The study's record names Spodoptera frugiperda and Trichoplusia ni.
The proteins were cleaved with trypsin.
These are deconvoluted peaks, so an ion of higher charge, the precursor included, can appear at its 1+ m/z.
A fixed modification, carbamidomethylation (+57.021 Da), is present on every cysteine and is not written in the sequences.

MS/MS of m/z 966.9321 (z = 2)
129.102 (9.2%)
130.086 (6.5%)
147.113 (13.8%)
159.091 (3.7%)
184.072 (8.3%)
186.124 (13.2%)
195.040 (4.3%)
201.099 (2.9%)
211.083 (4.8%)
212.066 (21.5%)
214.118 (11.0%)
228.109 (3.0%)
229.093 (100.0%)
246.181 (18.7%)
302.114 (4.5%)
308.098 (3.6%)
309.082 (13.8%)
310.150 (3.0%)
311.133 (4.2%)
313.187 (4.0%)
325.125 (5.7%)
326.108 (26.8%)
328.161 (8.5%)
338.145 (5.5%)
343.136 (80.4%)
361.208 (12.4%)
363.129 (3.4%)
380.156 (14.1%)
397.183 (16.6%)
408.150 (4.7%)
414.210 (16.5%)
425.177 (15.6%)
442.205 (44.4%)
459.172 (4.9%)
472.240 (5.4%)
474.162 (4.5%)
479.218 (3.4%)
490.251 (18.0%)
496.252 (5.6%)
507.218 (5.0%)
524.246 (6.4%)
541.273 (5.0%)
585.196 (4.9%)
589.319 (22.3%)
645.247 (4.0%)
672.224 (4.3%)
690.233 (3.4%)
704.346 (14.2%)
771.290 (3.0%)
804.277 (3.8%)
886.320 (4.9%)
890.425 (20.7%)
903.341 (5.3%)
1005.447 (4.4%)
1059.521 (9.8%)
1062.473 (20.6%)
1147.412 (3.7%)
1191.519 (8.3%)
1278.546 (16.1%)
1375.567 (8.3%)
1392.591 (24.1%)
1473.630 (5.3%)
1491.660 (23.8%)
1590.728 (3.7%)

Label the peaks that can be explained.
147.113 y1
246.181 y2
361.208 y3
490.251 y4
589.319 y5
704.346 y6
890.425 y7
1005.447 y8
1062.473 y9
1191.519 y10
1278.546 y11
1392.591 y12
1491.660 y13
1590.728 y14
229.093 b2
343.136 b3
442.205 b4
541.273 b5
129.102 y1-H2O
130.086 y1-NH3
472.240 y4-H2O
1375.567 y12-NH3
211.083 b2-H2O
212.066 b2-NH3
325.125 b3-H2O
326.108 b3-NH3
425.177 b4-NH3
524.246 b5-NH3
201.099 a2
414.210 a4
186.124 int NV-CO
214.118 int NV
302.114 int DW
313.187 int NVV
328.161 int NNV
459.172 int DVED
474.162 int GDWD
159.091 imm. W

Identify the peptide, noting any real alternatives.
  NNNVVNSEGDWDVEDVK: secure

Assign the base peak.
You are looking at b2 at m/z 229.093, which corresponds to the first 2 residues (NN), charge 1+.

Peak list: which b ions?
b2, b3, b4 and b5.

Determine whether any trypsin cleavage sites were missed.
No.